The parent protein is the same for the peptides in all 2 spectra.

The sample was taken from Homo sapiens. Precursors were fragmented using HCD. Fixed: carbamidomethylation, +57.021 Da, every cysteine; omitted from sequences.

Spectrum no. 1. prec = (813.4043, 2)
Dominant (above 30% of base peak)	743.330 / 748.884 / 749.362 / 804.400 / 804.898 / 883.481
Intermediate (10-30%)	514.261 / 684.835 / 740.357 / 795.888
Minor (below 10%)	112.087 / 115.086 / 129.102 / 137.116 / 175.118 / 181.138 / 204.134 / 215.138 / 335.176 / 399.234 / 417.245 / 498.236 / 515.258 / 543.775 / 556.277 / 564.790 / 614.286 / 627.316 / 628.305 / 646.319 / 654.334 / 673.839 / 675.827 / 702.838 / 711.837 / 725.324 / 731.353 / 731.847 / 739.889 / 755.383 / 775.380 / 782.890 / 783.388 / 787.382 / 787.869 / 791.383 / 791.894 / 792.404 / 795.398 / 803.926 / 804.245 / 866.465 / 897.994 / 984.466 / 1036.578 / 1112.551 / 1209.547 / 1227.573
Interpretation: ELRDNDKTRYMGK
Posterior probability: 99%
What each peak is: [(112.087, "immonium R-NH3"), (129.102, "y1-H2O"), (204.134, "y2"), (215.138, "a2"), (335.176, "y3"), (399.234, "b3"), (498.236, "y4"), (514.261, "b4"), (556.277, "b9-NH3(2+)"), (564.790, "b9(2+)"), (614.286, "y10(2+)"), (628.305, "b5"), (646.319, "b10(2+)"), (654.334, "y5"), (702.838, "b11-H2O(2+)"), (711.837, "b11(2+)"), (725.324, "b6-H2O"), (731.353, "b12-H2O(2+)"), (731.847, "b12-NH3(2+)"), (740.357, "b12(2+)"), (743.330, "b6"), (748.884, "y12(2+)"), (755.383, "y6"), (804.400, "p-H2O(2+)"), (804.898, "p-NH3(2+)"), (883.481, "y7"), (1112.551, "y9"), (1227.573, "y10")]

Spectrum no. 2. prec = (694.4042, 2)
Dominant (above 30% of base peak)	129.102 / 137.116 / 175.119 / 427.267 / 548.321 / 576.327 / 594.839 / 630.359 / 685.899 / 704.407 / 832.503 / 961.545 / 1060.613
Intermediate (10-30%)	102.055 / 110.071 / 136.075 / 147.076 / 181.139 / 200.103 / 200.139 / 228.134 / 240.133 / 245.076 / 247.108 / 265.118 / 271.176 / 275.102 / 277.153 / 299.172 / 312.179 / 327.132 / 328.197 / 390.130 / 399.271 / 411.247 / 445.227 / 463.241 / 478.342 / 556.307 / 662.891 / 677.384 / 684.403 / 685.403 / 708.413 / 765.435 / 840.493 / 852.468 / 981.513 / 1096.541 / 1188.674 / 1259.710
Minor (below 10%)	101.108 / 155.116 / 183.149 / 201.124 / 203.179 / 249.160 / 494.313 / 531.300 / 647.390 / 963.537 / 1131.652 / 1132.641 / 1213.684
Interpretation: KAGAVEKGVPLYR
Posterior probability: 99%
What each peak is: [(101.108, "a1"), (102.055, "immonium E"), (136.075, "immonium Y"), (175.119, "y1"), (200.103, "int(AGA)"), (200.139, "b2"), (228.134, "int(GAV)"), (240.133, "b3-NH3"), (249.160, "int(LY-CO)"), (277.153, "int(LY)"), (299.172, "int(AGAV)"), (328.197, "b4"), (399.271, "a5"), (427.267, "b5"), (548.321, "y4"), (556.307, "b6"), (594.839, "y11(2+)"), (630.359, "y12(2+)"), (647.390, "y5"), (684.403, "b7"), (685.403, "p-H2O(2+)"), (685.899, "p-NH3(2+)"), (704.407, "y6"), (832.503, "y7"), (840.493, "b9"), (961.545, "y8"), (1060.613, "y9"), (1131.652, "y10"), (1188.674, "y11"), (1213.684, "b12"), (1259.710, "y12")]

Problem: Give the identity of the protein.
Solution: Alpha-enolase (ENO1, P06733).

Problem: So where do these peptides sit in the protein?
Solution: ELRDNDKTRYMGK (48-60), KAGAVEKGVPLYR (120-132).

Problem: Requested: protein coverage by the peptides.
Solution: Sequence coverage: 26/434 residues, 6%.